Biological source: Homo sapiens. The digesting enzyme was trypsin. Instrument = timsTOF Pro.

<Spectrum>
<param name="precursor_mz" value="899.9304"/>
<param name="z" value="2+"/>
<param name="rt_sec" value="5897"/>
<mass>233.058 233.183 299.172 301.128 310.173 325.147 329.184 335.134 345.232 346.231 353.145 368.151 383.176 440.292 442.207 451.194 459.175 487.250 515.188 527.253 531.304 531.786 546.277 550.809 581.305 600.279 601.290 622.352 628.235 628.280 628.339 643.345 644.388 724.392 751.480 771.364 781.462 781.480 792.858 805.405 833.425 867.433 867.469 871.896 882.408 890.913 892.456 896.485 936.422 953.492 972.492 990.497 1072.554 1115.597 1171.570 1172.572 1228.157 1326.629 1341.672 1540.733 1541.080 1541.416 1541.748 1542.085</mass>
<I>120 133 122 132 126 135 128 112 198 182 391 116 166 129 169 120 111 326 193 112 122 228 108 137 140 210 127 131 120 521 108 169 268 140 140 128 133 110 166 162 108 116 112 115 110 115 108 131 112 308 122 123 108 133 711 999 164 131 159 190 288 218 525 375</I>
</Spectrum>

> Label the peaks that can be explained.
301.128 -> a3, 515.188 -> b5, 531.304 -> y4, 600.279 -> a6, 628.280 -> b6, 644.388 -> y5, 781.462 -> y6, 890.913 -> precursor-H2O^2, 896.485 -> y7, 953.492 -> y8, 1171.570 -> y10, 1172.572 -> y10+i, 1341.672 -> y12

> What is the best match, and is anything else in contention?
{"GPC[Propionamide]EGISMGDHLWVAR": "99%"}